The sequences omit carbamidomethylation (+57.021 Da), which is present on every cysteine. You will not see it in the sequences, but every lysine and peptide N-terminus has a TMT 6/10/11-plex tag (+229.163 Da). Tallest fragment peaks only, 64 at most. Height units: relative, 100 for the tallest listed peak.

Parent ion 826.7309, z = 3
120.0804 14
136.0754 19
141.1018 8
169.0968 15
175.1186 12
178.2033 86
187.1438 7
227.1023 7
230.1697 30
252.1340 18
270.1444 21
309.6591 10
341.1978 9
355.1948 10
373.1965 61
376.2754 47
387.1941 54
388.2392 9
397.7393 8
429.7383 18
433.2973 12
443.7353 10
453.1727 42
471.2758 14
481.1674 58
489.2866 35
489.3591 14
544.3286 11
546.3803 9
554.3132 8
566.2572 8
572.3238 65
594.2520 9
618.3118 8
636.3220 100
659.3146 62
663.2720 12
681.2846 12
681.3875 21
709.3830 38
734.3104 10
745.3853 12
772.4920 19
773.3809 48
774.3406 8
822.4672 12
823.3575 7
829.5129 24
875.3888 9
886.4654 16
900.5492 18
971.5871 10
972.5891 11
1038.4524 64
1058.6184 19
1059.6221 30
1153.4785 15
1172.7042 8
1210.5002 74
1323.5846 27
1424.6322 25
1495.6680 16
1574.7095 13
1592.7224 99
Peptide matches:
* SATM[+15.9949]HLPATIGDYTDFYSSR: 0.99
Mods: oxidation on M4
Chemical formula: C106[13C]4H165N26[15N]O36S
Calculated mass: 2477.1736 Da
Mass error: -1.1 ppm
Share of listed intensity explained: 60%
Bonds covered: 15 of 19
Protein match: Fumarylacetoacetase (Fah, P35505)
Specificity: one end was not made by the enzyme
Residues the ladder does not order: S1-A2, F16-S19
Peaks accounted for:
mz,ion
120.0804,F immonium
136.0754,Y immonium
141.1018,int PA-CO
169.0968,int PA
175.1186,y1
230.1697,tag ion
252.1340,int PAT-H2O
270.1444,int PAT
387.1941,b5^2
388.2392,b2
443.7353,b6^2
471.2758,b3-H2O
489.2866,b3
572.3238,b4-CH4SO
618.3118,b4-H2O
636.3220,b4
659.3146,y5
709.3830,b5-CH4SO
745.3853,a5
773.3809,b5
774.3406,y6
822.4672,b6-CH4SO
875.3888,y7
886.4654,b6
1038.4524,y8
1153.4785,y9
1210.5002,y10
1323.5846,y11
1424.6322,y12
1495.6680,y13
1574.7095,y14-H2O
1592.7224,y14

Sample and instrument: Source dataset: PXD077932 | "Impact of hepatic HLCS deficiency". The analysed material came from Mus musculus. Sample details: run type: fraction series; material: liver; genotype: Hlcs floxed; time: 24 h fasted; tmt mix: eGFP-injected control and iCre-injected Hlcs liver knockout; fraction: 2. Digestion of the proteins employed trypsin. Spectra from Orbitrap Fusion Lumos, fragmentation method HCD.